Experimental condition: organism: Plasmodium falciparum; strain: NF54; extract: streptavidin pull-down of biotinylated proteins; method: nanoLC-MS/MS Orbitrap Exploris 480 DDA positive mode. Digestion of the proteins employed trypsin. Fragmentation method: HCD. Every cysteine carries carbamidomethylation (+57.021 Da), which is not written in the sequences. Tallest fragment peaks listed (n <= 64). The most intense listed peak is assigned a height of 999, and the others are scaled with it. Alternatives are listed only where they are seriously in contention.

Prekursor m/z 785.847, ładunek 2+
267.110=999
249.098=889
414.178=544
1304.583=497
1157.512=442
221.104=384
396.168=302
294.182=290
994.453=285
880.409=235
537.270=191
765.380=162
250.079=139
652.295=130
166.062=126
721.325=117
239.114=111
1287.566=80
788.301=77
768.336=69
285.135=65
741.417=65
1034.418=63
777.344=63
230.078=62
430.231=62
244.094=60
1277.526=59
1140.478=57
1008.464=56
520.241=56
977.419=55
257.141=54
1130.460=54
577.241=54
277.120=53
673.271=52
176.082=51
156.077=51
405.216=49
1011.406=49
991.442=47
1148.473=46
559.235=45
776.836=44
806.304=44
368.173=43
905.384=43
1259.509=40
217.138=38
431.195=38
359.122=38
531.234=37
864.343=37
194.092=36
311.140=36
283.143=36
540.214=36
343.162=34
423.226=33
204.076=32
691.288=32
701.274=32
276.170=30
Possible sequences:
1) EHFYNDLDNEFK: 0.99
PTMs: none | Chemical formula: C71H95N17O24 | Explained intensity: 82% | Measured neutral mass: 1569.679 Da
Explained peaks: 267.110 = b2; 249.098 = b2-H2O; 414.178 = b3; 1304.583 = y10; 1157.512 = y9; 396.168 = b3-H2O; 294.182 = y2; 994.453 = y8; 880.409 = y7; 537.270 = y4; 765.380 = y6; 652.295 = y5; 721.325 = y11^2; 239.114 = a2; 1287.566 = y10-NH3; 788.301 = b6-H2O; 285.135 = HF internal; 1034.418 = b8; 777.344 = p-NH3^2; 230.078 = ND internal; 244.094 = NE internal; 1277.526 = b10; 1140.478 = y9-NH3; 520.241 = y4-NH3; 977.419 = y8-NH3; 257.141 = HF-CO internal; 1130.460 = b9-H2O; 577.241 = b4; 277.120 = EF internal; 673.271 = b5-H2O; 405.216 = y3-H2O; 1148.473 = b9; 559.235 = b4-H2O; 776.836 = p-H2O^2; 806.304 = b6; 1259.509 = b10-H2O; 359.122 = DNE internal; 311.140 = FY internal; 283.143 = FY-CO internal; 540.214 = FYND internal; 343.162 = NDL internal; 423.226 = y3; 691.288 = b5; 276.170 = y2-H2O